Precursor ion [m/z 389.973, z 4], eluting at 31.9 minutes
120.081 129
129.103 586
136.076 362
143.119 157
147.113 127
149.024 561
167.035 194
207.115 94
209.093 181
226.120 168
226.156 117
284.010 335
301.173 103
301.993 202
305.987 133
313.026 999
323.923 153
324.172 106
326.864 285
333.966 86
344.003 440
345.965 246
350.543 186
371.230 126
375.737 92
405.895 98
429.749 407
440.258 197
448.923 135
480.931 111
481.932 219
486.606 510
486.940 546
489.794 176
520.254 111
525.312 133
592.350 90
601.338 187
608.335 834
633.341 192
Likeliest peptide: VNKPPYPKLGANMK
Assignment confidence: probable
Elemental formula: C71H117N19O18S
From protein: Plastin-3 (PLS3, P13797)
Species: Homo sapiens
Residues whose order the peaks leave open: N2-K3, P4-Y6, P7-K8, G10-M13
Fragment ions:
y11 2+ 608.335
y1-H2O 129.103
y13 3+ M+1 486.940
y13 3+ 486.606
y8 2+ 429.749
Imm-Y 136.076
y6 633.341
y1 147.113
y5 520.254
y11 3+ 405.895

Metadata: Species sampled: Homo sapiens. The digestion used trypsin. These are HCD spectra.